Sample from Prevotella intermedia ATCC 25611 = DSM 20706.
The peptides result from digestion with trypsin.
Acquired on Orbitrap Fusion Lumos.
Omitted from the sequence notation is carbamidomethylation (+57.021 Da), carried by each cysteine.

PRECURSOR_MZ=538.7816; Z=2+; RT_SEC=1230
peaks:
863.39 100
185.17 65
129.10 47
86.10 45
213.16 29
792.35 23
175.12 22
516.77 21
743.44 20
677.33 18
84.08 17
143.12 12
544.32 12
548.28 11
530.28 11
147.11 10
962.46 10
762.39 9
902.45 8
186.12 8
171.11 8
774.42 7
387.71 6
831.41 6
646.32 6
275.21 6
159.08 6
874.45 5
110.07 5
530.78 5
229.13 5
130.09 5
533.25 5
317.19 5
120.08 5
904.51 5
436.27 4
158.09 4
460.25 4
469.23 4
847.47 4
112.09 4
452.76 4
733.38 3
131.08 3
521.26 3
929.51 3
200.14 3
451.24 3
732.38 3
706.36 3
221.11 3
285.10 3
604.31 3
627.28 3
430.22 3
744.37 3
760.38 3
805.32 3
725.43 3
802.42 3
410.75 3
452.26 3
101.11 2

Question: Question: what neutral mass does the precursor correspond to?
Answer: The neutral mass is 1075.549 Da, from (m/z − 1.00728) × 2.

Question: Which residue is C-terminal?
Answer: It is arginine (R).

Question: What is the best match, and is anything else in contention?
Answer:
  TGRW(diox)NLAAR, probability 90%

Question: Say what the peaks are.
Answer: 86.10 = L/I immonium, 175.12 = y1, 544.32 = y5, 762.39 = y6, 902.45 = b8, 831.41 = b7, 159.08 = b2, 874.45 = a8, 229.13 = y2-NH3, 533.25 = b4, 317.19 = y3, 158.09 = y1-NH3, 112.09 = R-NH3 immonium, 131.08 = a2, 451.24 = y7-NH3^2+, 732.38 = a6, 760.38 = b6